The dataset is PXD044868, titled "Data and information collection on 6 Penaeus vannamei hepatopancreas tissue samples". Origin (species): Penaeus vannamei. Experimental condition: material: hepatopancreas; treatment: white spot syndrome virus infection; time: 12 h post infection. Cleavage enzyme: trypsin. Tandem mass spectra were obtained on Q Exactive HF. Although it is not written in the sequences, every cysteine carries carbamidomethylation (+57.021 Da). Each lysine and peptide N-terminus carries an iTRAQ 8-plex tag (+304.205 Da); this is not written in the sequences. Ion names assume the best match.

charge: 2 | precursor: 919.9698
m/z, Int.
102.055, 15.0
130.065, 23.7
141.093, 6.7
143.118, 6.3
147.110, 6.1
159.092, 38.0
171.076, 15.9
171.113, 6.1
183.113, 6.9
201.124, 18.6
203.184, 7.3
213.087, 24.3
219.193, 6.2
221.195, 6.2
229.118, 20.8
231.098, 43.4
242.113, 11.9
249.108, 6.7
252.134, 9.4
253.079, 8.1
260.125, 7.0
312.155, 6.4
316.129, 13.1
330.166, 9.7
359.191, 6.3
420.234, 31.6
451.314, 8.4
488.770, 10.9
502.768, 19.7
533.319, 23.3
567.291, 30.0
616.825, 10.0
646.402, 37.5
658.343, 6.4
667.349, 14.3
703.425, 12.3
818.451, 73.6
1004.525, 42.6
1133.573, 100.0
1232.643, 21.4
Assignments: {"y2 +ET": 249.108, "b1 +D": 420.234, "b2 +L": 533.319, "b3 +L": 646.402, "b4 +G": 703.425, "b5 +D": 818.451, "b6 +W": 1004.525, "b7 +E": 1133.573, "b8 +V": 1232.643, "y1-18": 102.055, "y2-18": 231.098, "y3-18": 330.166, "int. LG-28": 143.118, "int. LG": 171.113, "int. VT-18": 183.113, "int. VT": 201.124, "int. EV": 229.118, "int. TSA-18": 242.113, "int. TSA": 260.125, "int. WE": 316.129, "int. VTSA": 359.191, "imm(W)": 159.092}
Proposed peptide: DLLGDWEVTSAVET
ID confidence: secure
Close rivals: none
Elemental formula: C74[13C]7H127N18[15N]O29
Explained intensity: 72%
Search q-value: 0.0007
Protein: Alpha-mannosidase (C7M84_021358, A0A3R7QZR3)
Protein positions: 969-982
Taxon: Penaeus vannamei
Neutral mass: 1837.925 Da
Specificity: one end was not made by the enzyme
Order not fixed by the main ion series: T9-V12, E13-T14